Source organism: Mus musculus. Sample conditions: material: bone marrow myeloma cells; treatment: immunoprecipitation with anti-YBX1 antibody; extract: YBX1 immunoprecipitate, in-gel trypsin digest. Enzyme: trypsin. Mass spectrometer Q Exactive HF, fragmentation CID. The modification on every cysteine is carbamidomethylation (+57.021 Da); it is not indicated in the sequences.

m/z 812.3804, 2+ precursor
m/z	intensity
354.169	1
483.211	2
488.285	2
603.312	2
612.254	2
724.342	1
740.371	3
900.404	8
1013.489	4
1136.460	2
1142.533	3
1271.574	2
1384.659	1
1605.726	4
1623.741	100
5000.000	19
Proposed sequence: QE[Dehydrated]LEEICHDLEAR
Match confidence: 85%
Also possible: n/a
Modifications: dehydration on E2; Precursor error: +6.4 ppm; Intensity explained: 80%; Bonds covered: 8 of 12; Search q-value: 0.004; Protein match: Myosin-9 (Myh9, Q8VDD5); Order not fixed by the main ion series: Q1-E2, L10-R13
Marked peaks:
- y4, 488.285
- y5, 603.312
- y6, 740.371
- y7, 900.404
- y8, 1013.489
- y9, 1142.533
- y10, 1271.574
- y11, 1384.659
- precursor, 1623.741